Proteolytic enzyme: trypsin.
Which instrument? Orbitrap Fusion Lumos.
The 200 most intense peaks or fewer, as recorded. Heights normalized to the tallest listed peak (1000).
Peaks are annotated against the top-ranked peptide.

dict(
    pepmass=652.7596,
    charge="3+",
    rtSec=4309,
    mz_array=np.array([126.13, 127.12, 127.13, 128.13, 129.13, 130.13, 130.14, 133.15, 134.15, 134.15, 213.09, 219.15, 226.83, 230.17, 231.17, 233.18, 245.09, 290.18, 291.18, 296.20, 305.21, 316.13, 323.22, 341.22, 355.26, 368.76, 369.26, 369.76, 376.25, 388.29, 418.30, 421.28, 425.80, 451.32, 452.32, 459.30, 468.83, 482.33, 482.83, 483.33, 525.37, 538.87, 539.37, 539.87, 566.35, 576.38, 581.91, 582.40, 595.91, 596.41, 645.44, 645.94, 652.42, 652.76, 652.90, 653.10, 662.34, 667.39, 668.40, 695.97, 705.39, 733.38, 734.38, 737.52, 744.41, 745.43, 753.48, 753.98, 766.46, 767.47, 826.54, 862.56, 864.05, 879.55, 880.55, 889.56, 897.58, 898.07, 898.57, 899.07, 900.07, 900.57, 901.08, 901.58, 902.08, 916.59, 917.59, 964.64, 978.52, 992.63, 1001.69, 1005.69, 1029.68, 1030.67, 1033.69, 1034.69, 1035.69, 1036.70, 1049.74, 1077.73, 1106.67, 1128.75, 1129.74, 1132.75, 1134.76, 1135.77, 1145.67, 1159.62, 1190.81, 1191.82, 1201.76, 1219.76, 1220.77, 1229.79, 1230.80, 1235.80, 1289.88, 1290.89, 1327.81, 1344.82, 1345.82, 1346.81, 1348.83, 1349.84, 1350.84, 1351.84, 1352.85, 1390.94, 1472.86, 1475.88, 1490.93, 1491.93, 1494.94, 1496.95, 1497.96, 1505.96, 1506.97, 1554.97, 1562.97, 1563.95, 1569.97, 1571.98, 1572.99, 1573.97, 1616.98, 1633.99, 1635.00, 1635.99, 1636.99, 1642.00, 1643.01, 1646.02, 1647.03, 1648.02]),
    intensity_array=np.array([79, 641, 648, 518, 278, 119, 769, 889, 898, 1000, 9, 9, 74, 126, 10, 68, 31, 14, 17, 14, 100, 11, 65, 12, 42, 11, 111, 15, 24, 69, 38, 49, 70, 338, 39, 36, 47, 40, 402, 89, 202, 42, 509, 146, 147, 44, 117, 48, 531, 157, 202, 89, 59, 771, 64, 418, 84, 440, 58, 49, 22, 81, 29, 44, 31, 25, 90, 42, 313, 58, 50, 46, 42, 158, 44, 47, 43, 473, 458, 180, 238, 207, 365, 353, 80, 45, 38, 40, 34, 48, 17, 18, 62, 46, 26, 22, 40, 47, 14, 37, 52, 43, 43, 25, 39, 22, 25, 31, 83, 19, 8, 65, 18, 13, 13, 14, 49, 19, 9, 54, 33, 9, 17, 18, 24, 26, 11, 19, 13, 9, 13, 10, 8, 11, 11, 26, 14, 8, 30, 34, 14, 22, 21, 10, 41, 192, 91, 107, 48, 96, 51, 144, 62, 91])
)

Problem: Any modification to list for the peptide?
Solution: Yes. To be listed: a TMTpro tag on the N-terminus, a TMTpro tag on K1 and a TMTpro tag on K9.

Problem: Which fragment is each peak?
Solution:
451.32  y1+ +K[+304.2071]
566.35  y2+ +D
667.39  y3+ +T
766.46  y4+ +V
879.55  y5+ +L
992.63  y6+ +L
1106.67  y7+ +N
1219.76  y8+ +L
737.52  b1+ +[+304.2071]-K[+304.2071]
369.26  b1++
425.80  b2++ +L
964.64  b3+ +N
482.83  b3++
1077.73  b4+ +L
539.37  b4++
1190.81  b5+ +L
595.91  b5++
1289.88  b6+ +V
645.44  b6++
695.97  b7++ +T
1505.96  b8+ +D
753.48  b8++
1049.74  a4+
652.76  parent+++
341.22  LNL internal
305.21  whole tag
126.13  reporter ion
127.12  reporter ion
127.13  reporter ion
128.13  reporter ion
129.13  reporter ion
130.13  reporter ion
130.14  reporter ion
133.15  reporter ion
134.15  reporter ion
134.15  reporter ion
369.76  b1++ M+1
452.32  y1+ M+1
483.33  b3++ M+1
539.87  b4++ M+1
596.41  b5++ M+1
645.94  b6++ M+1
653.10  parent+++ M+1
668.40  y3+ M+1
753.98  b8++ M+1
767.47  y4+ M+1
880.55  y5+ M+1
1290.89  b6+ M+1
1506.97  b8+ M+1

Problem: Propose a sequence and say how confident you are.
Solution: [+304.2071]-K[+304.2071]LNLLVTDK[+304.2071]
Probability: 99%